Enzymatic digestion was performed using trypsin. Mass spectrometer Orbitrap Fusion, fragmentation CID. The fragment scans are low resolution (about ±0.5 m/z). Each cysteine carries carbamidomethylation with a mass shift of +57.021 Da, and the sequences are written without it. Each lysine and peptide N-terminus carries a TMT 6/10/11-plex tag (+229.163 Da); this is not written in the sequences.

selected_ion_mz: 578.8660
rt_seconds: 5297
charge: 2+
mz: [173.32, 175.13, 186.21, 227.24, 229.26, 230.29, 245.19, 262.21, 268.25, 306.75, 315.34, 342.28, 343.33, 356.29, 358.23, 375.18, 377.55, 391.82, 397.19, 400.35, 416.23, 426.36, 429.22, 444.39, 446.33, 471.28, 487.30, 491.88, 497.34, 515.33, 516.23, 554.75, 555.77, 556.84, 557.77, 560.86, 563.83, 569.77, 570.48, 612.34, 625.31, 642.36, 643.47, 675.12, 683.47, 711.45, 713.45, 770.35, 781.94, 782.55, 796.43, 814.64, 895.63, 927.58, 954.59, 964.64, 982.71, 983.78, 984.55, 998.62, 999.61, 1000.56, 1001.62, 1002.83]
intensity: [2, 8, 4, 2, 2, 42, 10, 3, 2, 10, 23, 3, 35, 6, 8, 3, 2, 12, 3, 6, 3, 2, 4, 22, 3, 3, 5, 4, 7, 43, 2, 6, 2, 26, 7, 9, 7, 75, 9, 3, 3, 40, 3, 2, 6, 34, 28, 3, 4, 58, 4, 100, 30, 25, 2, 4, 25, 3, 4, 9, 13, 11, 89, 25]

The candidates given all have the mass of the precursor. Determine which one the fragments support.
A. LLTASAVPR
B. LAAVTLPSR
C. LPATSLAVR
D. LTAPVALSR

Option D: LTAPVALSR.

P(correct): 99%
Peak annotations:
175.13	y1
245.19	y2-NH3
262.21	y2
315.34	a1
343.33	b1
358.23	y3-NH3
375.18	y3
426.36	b2-H2O
429.22	y4-NH3
444.39	b2
446.33	y4
487.30	a3
497.34	b3-H2O
515.33	b3
516.23	b3 isotope
569.77	p-H2O 2+
612.34	b4
642.36	y6
643.47	y6 isotope
683.47	a5
711.45	b5
713.45	y7
782.55	b6
796.43	y8-H2O
814.64	y8
895.63	b7
964.64	b8-H2O
982.71	b8
983.78	b8 isotope